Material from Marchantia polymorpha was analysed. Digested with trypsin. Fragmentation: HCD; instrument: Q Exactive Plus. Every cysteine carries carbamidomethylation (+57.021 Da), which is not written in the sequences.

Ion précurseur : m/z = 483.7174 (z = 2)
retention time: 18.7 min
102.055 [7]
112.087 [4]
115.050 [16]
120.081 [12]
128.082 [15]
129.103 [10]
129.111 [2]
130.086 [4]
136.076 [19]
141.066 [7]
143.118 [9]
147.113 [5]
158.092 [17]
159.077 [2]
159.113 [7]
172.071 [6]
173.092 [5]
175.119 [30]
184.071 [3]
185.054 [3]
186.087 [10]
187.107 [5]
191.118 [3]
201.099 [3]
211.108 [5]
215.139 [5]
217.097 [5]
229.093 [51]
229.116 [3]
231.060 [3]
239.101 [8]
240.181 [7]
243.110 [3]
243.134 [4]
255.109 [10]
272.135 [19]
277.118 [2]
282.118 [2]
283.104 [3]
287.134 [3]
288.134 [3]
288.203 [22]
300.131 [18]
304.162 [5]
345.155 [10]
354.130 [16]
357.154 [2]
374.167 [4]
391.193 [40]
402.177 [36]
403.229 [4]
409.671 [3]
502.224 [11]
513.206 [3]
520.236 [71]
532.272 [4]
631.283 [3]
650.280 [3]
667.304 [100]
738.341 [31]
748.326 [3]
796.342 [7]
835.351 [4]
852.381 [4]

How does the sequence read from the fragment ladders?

The precursor ion at m/z 483.7174 carries charge 2+, so its neutral mass is 965.420 Da.

From the C-terminus, the y series, with water plus one proton (19.018) as its origin:
y1 175.119: +156.101 = R
y2 304.162: +129.043 = E
y3 391.193: +87.031 = S
y4 520.236: +129.043 = E
y5 667.304: +147.068 = F
y6 738.341: +71.037 = A
y7 852.381: +114.040 = N
Remainder from the last y ion to MH+: 114.05 = a mass that would fit N, or G + G

The b series goes from the N-terminus, and its starting value is a proton (1.007):
b(n) 115.050: +114.043 = a mass that would fit N, or G + G
b(n) 229.093: +114.043 = N
b(n) 300.131: +71.038 = A

So far the sequence reads (114.043 Da)NAFESER, with masses in place of the unread parts.

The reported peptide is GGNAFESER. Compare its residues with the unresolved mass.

GG accounts for the 114.043 gap (calc. 114.043).
Its calculated mass is 965.420 Da, and the precursor gives 965.420.

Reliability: 0.99
Peak identities:
m/z 667.304: y5
m/z 520.236: y4
m/z 229.093: b3
m/z 391.193: y3
m/z 738.341: y6
m/z 175.119: y1
m/z 272.135: a4
m/z 300.131: b4
m/z 158.092: y1-NH3
m/z 115.050: b2
m/z 120.081: F immonium
m/z 502.224: y4-H2O
m/z 186.087: int. NA
m/z 102.055: E immonium
m/z 172.071: int. GN
m/z 304.162: y2
m/z 835.351: y7-NH3
m/z 374.167: y3-NH3
m/z 852.381: y7
m/z 112.087: R-NH3 immonium
m/z 243.110: int. GNA
m/z 287.134: y2-NH3
m/z 283.104: b4-NH3
m/z 650.280: y5-NH3
m/z 201.099: a3
m/z 277.118: int. FE
m/z 282.118: b4-H2O